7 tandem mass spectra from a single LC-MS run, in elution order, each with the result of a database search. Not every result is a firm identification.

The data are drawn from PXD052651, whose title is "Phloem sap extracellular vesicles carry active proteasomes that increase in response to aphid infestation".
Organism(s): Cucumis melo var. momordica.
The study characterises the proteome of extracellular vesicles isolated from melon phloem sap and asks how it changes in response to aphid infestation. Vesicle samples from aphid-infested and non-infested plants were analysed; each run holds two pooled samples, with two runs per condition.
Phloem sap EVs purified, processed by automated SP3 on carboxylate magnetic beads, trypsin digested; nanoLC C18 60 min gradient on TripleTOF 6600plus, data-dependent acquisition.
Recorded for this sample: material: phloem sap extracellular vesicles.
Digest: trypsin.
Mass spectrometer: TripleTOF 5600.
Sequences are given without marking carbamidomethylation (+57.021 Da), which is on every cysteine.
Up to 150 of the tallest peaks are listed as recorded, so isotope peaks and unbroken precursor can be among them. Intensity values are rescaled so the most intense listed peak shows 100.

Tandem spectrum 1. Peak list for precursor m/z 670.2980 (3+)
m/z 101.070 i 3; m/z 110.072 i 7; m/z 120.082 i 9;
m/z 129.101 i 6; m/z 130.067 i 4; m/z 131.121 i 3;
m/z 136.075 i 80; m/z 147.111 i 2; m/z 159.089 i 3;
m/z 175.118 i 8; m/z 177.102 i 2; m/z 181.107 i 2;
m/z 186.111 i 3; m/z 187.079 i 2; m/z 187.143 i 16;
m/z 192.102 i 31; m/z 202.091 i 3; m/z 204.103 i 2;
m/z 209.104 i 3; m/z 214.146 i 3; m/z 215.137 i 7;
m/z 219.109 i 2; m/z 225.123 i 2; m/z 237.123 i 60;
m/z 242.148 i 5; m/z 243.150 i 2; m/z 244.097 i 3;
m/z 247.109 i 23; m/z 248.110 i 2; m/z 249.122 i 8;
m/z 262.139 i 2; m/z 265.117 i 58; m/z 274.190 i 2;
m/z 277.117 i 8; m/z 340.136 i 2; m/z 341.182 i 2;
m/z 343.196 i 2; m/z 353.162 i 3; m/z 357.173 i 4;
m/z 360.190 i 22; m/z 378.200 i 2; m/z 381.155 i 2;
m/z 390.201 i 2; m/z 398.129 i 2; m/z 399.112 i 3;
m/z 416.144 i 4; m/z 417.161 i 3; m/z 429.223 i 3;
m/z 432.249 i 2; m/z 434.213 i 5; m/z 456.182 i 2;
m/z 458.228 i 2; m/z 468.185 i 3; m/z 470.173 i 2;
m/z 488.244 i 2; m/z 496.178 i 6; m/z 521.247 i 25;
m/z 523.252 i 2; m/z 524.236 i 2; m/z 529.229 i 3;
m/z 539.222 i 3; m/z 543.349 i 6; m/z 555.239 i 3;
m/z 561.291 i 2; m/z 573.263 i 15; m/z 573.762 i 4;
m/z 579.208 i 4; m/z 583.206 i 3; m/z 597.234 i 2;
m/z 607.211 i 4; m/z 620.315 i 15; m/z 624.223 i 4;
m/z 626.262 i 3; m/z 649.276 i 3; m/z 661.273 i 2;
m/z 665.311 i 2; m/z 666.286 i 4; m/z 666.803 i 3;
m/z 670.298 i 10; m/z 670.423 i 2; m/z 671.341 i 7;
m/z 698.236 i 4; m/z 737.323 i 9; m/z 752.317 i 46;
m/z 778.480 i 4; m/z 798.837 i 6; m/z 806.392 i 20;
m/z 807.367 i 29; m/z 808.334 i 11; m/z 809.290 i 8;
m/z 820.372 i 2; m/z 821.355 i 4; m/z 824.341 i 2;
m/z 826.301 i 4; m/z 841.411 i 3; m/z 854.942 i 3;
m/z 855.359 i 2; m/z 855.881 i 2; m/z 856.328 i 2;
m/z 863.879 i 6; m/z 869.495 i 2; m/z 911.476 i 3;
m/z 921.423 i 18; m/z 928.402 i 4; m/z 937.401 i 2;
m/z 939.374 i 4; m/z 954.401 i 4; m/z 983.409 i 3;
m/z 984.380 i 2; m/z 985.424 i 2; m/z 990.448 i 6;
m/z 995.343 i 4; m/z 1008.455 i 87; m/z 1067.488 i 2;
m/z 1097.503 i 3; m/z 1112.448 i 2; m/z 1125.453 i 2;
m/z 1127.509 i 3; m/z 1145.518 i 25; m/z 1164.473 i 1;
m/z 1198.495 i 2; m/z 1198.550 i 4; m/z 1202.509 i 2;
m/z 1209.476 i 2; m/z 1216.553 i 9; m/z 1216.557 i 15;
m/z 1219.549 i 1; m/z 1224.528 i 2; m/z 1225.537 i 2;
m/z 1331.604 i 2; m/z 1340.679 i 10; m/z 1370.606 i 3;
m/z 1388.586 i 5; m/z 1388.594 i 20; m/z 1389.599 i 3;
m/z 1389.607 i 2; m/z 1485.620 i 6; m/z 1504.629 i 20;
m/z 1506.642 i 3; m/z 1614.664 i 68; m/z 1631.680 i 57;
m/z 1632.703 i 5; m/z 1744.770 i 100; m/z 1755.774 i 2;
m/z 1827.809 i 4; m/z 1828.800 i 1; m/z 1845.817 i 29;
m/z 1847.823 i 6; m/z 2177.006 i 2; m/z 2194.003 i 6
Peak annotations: 175.118 y1 +R, 274.190 y2 +V, 434.213 y3 +C, 521.247 y4 +S, 620.315 y5 +V, 806.392 y6 +W, 921.423 y7 +D, 1008.455 y8 +S, 1145.518 y9 +H, 573.263 y9++, 1216.553 y10 +A, 666.286 y11++ +D, 1388.594 y12 +G, 752.317 y13++ +D, 1631.680 y14 +Q, 1744.770 y15 +I, 1845.817 y16 +T, 265.117 b2 +YT, 378.200 b3 +I, 990.448 y8-H2O, 1127.509 y9-H2O, 1198.550 y10-H2O, 1370.606 y12-H2O, 1485.620 y13-H2O, 1614.664 y14-NH3, 863.879 y15-H2O++, 1827.809 y16-H2O, 247.109 b2-H2O, 360.190 b3-H2O, 488.244 b4-H2O, 661.273 b6-NH3, 983.409 b9-H2O, 237.123 a2, 670.298 parent+++, 181.107 internal AH-CO, 187.143 internal TI-CO, 209.104 internal AH, 215.137 internal TI, 242.148 internal IQ, 343.196 internal TIQ, 357.173 internal IQD, 101.070 immonium Q, 110.072 immonium H, 136.075 immonium Y, 159.089 immonium W, 243.150 internal IQ iso1, 248.110 b2-H2O iso1, 573.762 y9++ iso1, 1389.599 y12 iso1, 1389.607 y12 iso1, 1828.800 y16-H2O iso1
Possible peptides:
1. YTIQDGDAHSDWVSCVR | 0.99
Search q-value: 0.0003

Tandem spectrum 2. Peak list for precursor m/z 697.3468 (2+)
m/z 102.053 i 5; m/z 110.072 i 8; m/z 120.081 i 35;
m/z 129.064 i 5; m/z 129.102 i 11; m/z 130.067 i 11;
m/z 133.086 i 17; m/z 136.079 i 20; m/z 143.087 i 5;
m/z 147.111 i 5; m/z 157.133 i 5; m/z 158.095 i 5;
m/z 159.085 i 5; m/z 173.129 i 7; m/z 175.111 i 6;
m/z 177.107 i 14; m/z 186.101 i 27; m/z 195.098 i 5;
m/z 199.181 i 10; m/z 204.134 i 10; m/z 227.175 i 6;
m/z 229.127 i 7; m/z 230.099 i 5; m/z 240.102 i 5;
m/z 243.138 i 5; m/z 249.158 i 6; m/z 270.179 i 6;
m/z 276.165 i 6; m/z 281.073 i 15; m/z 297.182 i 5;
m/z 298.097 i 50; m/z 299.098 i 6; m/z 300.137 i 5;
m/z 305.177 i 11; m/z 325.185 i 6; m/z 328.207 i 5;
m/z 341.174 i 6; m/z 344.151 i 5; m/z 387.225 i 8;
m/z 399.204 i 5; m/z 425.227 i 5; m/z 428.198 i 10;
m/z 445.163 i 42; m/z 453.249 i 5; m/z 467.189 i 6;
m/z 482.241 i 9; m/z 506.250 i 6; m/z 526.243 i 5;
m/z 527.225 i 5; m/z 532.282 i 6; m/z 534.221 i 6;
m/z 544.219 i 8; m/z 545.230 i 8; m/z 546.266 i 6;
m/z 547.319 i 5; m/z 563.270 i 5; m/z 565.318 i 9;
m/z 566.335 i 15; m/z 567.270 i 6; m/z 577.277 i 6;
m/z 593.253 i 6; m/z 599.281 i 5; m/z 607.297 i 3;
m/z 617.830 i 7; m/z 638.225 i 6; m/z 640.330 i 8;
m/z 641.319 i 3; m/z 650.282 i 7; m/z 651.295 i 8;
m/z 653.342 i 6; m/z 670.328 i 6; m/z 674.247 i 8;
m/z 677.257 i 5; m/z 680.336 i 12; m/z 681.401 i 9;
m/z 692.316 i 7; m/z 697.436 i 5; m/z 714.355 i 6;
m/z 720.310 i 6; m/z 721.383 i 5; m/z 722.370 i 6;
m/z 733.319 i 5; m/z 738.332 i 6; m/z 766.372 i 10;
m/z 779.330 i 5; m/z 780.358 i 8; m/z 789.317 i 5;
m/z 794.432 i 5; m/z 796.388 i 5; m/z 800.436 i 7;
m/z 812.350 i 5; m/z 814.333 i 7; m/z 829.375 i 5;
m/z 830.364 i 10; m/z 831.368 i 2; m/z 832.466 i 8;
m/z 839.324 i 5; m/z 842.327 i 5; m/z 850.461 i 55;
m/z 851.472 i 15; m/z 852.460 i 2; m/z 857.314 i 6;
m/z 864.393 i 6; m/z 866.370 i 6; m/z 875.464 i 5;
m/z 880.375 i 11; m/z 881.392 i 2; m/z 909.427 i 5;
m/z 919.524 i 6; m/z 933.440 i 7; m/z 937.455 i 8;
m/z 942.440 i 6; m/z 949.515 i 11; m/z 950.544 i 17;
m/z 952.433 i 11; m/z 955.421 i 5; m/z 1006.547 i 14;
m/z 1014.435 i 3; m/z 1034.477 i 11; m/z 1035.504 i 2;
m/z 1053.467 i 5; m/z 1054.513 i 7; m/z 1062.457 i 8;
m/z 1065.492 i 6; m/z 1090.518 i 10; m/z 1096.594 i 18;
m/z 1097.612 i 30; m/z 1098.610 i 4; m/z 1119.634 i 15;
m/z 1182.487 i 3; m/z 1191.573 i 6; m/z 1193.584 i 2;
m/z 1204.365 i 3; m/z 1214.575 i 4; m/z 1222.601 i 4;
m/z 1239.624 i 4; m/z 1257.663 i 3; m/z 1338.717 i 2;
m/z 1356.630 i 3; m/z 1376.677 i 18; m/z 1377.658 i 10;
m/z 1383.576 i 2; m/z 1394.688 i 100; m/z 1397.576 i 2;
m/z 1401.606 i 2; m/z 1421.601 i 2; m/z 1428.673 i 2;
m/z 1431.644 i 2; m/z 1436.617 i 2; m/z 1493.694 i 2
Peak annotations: 147.111 y1 +K, 204.134 y2 +G, 305.177 y3 +T, 850.461 y8, 949.515 y9 +V, 1096.594 y10 +F, 298.097 b2 +CH, 445.163 b3 +F, 544.219 b4 +V, 829.375 b7 +GID, 942.440 b8 +I, 129.102 y1-H2O, 547.319 y5-H2O, 832.466 y8-H2O, 270.179 internal VGI, 110.072 immonium H, 120.081 immonium F, 299.098 b2 iso1
Possible peptides:
1. CHFVGIDIFTGK | 0.99
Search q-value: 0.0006

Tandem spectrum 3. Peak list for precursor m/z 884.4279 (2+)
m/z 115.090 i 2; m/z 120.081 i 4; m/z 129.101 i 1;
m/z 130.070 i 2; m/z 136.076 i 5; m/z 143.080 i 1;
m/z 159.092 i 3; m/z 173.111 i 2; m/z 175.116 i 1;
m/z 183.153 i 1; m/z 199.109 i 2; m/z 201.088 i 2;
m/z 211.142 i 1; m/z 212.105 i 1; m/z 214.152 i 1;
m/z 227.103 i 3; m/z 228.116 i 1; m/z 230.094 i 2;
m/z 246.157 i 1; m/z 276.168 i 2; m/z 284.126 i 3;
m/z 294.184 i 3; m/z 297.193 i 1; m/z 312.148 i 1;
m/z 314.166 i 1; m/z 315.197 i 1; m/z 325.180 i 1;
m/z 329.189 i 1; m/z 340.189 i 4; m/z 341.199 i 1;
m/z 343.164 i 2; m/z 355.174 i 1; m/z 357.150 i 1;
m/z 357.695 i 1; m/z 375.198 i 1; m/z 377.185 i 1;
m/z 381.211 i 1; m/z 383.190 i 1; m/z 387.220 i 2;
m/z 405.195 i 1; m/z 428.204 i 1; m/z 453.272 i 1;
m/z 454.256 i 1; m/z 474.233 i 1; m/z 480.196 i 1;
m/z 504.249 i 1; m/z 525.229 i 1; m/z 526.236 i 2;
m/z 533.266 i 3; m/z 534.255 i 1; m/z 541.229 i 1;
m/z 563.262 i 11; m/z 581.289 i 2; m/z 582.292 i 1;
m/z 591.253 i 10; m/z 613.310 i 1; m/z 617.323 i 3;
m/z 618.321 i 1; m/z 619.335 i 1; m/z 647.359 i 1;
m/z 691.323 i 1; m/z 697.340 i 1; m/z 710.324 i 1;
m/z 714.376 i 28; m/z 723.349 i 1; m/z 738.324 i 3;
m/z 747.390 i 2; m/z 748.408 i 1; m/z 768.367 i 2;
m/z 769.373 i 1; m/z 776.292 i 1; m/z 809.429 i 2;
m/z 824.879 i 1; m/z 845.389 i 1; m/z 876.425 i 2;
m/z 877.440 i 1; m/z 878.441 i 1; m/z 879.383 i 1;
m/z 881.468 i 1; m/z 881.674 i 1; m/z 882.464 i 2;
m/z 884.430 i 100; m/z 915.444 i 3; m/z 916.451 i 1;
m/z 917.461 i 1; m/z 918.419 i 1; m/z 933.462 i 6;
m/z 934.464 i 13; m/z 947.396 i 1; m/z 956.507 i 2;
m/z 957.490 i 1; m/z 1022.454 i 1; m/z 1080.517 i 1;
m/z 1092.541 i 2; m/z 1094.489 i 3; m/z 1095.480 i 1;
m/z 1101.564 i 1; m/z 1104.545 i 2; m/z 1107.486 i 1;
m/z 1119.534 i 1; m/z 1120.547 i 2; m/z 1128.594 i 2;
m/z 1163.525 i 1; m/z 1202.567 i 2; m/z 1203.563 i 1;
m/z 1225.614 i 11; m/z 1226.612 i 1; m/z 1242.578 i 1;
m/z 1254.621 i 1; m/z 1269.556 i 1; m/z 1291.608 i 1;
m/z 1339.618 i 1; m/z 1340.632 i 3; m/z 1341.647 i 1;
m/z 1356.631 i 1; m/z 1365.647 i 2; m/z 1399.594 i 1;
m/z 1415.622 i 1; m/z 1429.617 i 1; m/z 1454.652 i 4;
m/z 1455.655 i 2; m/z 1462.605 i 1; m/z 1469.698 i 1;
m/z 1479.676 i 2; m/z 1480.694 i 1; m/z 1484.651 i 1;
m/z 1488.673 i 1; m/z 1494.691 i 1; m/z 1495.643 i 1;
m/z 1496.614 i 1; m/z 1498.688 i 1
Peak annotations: 381.211 y3 +FSK, 809.429 y7, 956.507 y8 +F, 1225.614 y11 +PGD, 613.310 y11++, 1340.632 y12 +D, 1454.652 y13 +N, 201.088 b2 +EA, 314.166 b3 +I, 129.101 y1-H2O, 525.229 b5-H2O, 1254.621 b12-H2O, 120.081 immonium F, 1226.612 y11 iso1, 1341.647 y12 iso1, 1455.655 y13 iso1
Possible peptides:
1. EAINDPGDFLLSDFSK | 0.90
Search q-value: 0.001

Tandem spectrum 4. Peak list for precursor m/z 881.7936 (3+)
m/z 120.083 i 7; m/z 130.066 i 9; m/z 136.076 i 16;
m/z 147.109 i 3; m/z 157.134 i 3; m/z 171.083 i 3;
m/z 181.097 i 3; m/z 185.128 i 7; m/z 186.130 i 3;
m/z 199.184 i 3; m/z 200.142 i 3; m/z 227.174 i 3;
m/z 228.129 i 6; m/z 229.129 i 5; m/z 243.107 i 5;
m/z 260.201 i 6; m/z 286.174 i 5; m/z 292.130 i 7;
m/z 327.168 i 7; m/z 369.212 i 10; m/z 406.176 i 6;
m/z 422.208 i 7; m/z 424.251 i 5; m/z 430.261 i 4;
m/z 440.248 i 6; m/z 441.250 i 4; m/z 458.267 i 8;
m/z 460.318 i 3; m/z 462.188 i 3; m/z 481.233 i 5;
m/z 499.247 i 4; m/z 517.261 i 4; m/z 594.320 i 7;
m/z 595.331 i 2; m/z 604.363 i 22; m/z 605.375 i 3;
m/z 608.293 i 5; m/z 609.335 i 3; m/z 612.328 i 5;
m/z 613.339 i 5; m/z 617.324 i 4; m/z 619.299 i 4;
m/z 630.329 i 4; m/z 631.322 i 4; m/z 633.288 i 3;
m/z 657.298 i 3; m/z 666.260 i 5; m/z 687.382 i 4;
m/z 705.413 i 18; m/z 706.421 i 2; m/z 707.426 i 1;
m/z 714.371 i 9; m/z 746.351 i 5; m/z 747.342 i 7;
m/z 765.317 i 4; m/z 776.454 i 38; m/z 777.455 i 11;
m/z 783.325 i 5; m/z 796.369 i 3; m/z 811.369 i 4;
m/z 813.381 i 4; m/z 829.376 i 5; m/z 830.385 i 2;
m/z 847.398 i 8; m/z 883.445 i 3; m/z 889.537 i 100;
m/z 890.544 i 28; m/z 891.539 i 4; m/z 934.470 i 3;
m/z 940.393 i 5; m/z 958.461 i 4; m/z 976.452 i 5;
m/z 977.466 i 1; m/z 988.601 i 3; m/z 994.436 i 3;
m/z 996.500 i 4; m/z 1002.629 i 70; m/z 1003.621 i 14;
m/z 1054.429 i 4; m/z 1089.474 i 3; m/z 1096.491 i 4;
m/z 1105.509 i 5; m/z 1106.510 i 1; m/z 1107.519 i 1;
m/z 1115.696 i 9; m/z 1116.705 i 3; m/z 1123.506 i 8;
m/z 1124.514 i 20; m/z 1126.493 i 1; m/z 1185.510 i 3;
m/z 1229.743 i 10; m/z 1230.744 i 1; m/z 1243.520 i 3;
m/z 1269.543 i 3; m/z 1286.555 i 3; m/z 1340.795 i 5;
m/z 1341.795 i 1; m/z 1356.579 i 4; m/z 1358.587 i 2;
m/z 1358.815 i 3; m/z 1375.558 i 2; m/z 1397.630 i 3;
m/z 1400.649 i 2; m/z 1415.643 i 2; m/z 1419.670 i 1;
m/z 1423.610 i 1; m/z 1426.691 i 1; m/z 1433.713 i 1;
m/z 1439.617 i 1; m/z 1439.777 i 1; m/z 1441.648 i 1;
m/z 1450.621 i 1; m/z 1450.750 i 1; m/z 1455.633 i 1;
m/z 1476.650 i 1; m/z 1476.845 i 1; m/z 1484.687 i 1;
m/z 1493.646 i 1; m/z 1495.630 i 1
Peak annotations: 260.201 y2 +IK, 460.318 y4 +TV, 604.363 y6 +GS, 705.413 y7 +T, 776.454 y8 +A, 889.537 y9 +I, 1002.629 y10 +I, 1115.696 y11 +L, 1229.743 y12 +N, 185.128 b2 +AL, 286.174 b3 +T, 458.267 b5 +TA, 746.351 b8 +CGA, 847.398 b9 +T, 1123.506 b11 +FE, 1286.555 b12 +Y, 1340.795 y13-NH3, 369.212 b4-H2O, 440.248 b5-H2O, 657.298 b7-H2O, 829.376 b9-H2O, 976.452 b10-H2O, 1105.509 b11-H2O, 1397.630 b13-NH3, 157.134 a2, 227.174 internal LI, 243.107 internal QN, 292.130 internal YQ, 120.083 immonium F, 136.076 immonium Y, 706.421 y7 iso1, 707.426 y7 iso2, 777.455 y8 iso1, 830.385 b9-H2O iso1, 890.544 y9 iso1, 1106.510 b11-H2O iso1, 1107.519 b11-H2O iso2, 1116.705 y11 iso1, 1230.744 y12 iso1, 1341.795 y13-NH3 iso1
Possible peptides:
1. ALTTACGATFEYQNLIIATGSTVIK | 0.99
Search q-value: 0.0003

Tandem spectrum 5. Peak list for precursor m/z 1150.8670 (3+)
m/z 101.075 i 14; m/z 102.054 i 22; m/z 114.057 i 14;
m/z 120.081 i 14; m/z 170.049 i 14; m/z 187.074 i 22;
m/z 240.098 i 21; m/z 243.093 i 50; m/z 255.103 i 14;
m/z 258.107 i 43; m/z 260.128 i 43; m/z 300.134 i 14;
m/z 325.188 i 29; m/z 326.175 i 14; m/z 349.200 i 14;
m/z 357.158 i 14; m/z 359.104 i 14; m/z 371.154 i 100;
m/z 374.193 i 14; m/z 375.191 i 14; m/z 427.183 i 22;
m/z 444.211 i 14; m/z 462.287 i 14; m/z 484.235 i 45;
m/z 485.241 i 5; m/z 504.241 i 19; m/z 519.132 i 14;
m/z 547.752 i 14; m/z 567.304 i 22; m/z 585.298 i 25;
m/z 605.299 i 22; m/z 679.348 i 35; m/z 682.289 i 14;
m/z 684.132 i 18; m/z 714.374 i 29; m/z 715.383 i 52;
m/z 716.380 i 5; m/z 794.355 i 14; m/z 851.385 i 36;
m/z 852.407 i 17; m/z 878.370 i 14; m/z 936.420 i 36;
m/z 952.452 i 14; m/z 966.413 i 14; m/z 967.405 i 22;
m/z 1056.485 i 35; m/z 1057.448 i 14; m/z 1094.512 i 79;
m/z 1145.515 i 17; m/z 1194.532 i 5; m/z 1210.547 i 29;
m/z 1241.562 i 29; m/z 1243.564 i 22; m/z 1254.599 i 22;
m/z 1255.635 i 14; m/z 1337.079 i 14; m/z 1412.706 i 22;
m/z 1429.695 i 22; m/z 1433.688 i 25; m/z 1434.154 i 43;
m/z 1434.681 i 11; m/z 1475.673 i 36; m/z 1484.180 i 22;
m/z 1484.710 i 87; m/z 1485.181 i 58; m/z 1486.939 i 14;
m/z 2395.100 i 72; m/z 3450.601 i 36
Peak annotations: 462.287 y4, 679.348 y6 +GC, 794.355 y7 +D, 851.385 y8 +G, 966.413 y9 +D, 1094.512 y10 +K, 547.752 y10++, 852.407 y15++, 952.452 y17++ +EA, 2395.100 y21, 1254.599 y22++ +I, 1484.180 y26++, 243.093 b2 +[+42.0106]-AE, 371.154 b3 +Q, 484.235 b4 +L, 585.298 b5 +T, 1056.485 b9, 605.299 y5-NH3, 1145.515 y20-H2O++, 1475.673 y26-NH3++, 682.289 b6-H2O, 102.054 immonium E, 120.081 immonium F, 485.241 b4 iso1
Possible peptides:
1. [+42.0106]-AEQLTDDQISEFKEAFSLFDKDGDGCITTK | 0.90
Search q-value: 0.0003

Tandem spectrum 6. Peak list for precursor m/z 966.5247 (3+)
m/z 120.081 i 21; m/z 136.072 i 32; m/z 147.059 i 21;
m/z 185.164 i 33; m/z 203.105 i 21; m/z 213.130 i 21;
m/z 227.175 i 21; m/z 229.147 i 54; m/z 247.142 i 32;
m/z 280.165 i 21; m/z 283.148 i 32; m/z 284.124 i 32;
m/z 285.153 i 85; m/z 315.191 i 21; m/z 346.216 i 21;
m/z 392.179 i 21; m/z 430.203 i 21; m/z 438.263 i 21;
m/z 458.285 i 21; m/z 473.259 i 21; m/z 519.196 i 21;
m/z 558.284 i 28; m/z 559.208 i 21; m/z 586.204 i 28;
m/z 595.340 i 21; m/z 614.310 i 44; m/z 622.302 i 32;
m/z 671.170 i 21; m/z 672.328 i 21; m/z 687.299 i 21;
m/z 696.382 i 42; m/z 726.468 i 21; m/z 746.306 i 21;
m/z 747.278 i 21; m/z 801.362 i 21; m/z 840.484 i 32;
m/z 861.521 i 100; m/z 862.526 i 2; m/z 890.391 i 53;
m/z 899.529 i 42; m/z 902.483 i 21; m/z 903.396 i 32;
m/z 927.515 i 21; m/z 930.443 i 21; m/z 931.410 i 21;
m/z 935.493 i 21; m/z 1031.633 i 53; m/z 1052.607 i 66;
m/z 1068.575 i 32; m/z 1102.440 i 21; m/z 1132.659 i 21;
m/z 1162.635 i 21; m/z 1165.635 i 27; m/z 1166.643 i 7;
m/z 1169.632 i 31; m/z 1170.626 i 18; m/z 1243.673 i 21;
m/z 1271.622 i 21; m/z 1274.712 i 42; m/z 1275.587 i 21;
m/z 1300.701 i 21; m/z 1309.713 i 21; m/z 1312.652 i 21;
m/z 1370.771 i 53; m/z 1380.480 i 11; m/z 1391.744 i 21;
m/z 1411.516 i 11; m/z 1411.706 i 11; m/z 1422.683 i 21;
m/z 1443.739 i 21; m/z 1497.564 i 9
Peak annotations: 346.216 y7++, 861.521 y9 +GL, 1031.633 y11 +GI, 1132.659 y12 +T, 285.153 b3 +NGL, 1309.713 b13, 1162.635 b12-H2O, 120.081 immonium F, 862.526 y9 iso1
Possible peptides:
1. NGLISPGESVLIEPTSGNTGIGLAFIAAAK | 0.60

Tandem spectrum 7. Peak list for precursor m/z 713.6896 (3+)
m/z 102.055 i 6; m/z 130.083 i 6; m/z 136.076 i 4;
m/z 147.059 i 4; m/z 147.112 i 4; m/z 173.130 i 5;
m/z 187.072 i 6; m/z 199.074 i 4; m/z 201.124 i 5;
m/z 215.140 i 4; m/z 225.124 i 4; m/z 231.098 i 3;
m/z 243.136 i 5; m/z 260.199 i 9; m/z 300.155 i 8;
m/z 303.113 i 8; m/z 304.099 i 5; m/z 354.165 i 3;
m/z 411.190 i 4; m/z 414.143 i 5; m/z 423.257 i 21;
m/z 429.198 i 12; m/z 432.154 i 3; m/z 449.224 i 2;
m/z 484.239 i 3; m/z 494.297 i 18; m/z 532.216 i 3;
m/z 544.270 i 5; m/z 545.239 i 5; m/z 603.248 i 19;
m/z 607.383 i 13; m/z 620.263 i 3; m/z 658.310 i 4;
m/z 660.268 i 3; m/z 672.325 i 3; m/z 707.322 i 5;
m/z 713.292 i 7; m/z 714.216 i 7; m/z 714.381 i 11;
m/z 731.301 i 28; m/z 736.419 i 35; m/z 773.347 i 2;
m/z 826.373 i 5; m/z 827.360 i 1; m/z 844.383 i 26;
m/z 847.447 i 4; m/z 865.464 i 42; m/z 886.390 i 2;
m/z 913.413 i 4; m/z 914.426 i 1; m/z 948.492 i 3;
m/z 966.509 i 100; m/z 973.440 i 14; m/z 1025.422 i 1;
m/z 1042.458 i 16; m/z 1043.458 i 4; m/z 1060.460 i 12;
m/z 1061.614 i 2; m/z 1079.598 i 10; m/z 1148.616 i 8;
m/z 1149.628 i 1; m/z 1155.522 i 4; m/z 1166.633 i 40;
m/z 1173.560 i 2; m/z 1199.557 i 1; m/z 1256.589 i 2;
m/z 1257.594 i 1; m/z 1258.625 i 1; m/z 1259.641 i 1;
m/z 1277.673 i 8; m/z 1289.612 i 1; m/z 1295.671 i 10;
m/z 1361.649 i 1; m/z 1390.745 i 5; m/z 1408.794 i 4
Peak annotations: 147.112 y1 +K, 260.199 y2 +L, 423.257 y3 +Y, 494.297 y4 +A, 607.383 y5 +L, 736.419 y6 +E, 865.464 y7 +E, 130.083 y1-NH3, 847.447 y7-H2O, 199.074 b2-H2O, 1256.589 b11-H2O, 102.055 immonium E, 136.076 immonium Y, 1257.594 b11-H2O iso1
Possible peptides:
1. TDLEMQIESLNEELAYLK | 0.90
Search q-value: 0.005